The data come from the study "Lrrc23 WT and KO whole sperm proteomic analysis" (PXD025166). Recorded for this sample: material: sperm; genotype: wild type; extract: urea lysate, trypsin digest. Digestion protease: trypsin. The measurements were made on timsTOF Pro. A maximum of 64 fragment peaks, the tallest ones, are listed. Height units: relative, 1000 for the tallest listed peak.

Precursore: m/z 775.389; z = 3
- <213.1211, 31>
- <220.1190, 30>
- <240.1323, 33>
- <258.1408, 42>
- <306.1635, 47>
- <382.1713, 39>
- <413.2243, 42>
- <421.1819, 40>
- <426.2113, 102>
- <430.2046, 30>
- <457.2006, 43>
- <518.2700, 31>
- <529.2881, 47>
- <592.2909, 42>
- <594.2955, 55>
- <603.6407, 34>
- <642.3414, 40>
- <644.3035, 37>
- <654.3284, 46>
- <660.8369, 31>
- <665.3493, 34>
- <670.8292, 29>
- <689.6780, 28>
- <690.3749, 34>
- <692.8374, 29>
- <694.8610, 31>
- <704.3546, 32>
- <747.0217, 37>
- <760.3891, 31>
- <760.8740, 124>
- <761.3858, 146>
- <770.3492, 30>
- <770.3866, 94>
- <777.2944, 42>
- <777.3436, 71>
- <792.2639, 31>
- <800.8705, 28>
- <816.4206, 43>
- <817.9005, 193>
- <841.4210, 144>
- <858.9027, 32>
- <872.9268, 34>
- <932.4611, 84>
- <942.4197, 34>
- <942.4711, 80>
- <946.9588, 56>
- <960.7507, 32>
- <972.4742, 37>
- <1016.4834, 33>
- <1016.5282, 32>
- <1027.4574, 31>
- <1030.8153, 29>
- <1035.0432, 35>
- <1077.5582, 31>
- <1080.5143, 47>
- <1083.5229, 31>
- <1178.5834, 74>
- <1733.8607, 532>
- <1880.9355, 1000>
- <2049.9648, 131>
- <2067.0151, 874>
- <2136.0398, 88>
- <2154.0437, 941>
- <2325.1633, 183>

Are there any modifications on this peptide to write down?
Affirmative: carbamidomethylation on the N-terminus.

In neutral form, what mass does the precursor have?
2323.145 Da, i.e. (m/z − 1.00728) × 3.

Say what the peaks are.
b2-H2O (240.13), b2 (258.14), y3 (413.22), b3-H2O (426.21), internal-NNVE (457.20), y5 (642.34), y11²⁺ (654.33), y17³⁺ (689.68), y12-H2O²⁺ (694.86), y13²⁺ (760.87), y6 (770.39), y14²⁺ (817.90), y7 (841.42), y16-NH3²⁺ (932.46), y8 (942.47), y10 (1178.58), y15 (1733.86), y16 (1880.94), y17-NH3 (2049.96), y17 (2067.02), y18-H2O (2136.04), y18 (2154.04)

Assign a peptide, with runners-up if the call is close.
(cam)-ISWFVNNVEVHTAQTQTHR (fairly high)